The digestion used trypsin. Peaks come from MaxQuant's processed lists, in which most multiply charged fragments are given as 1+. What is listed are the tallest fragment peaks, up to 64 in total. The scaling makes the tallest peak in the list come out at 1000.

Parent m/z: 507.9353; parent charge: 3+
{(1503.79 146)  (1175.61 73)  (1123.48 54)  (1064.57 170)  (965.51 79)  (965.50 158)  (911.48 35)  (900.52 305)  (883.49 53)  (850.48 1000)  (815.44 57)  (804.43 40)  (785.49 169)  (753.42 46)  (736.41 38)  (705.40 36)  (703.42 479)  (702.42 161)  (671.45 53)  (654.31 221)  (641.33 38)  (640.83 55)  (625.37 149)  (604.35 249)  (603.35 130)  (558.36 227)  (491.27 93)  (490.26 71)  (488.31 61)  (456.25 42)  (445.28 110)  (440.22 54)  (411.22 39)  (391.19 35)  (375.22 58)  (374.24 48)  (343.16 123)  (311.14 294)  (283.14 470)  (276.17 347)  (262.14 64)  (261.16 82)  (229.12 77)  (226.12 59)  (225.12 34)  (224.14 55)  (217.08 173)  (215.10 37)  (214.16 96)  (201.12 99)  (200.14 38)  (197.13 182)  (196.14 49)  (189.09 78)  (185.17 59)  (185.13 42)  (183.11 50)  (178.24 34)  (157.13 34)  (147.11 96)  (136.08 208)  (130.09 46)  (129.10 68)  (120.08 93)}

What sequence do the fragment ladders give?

Precursor at m/z 507.9353 and 3+, hence neutral mass 1520.784 Da.

The y ladder begins at 19.018 (water plus a proton) and is read from the C-terminus:
y1 147.11: +128.09 = K
y2 262.14: +115.03 = D
y3 375.22: +113.08 = L/I
y4 488.31: +113.09 = L/I
y5 625.37: +137.06 = H
y6 753.42: +128.05 = Q
y7 850.48: +97.06 = P
y8 965.50: +115.02 = D
y9 1064.57: +99.07 = V
Final y -> MH+: 457.22 = a gap, left open

Result: <gap 457.22>VDPQHLLDK, incomplete where a mass is shown. L is written for L/I.

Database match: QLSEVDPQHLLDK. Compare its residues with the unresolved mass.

457.22 Da is QLSE, whose residues add up to 457.217.
Total: 1520.783 Da calculated, 1520.784 Da from the precursor.

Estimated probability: 0.99
Identified fragments: y1-18 = 129.10, y1-17 = 130.09, y1 = 147.11, a2 = 214.16, b2-18 = 224.14, b2-17 = 225.12, y2 = 262.14, y3 = 375.22, b4-18 = 440.22, y4 = 488.31, y5 = 625.37, y11^2+ = 640.83, b6-18 = 654.31, y6-17 = 736.41, y6 = 753.42, y7 = 850.48, y8 = 965.50, y9 = 1064.57, y10-18 = 1175.61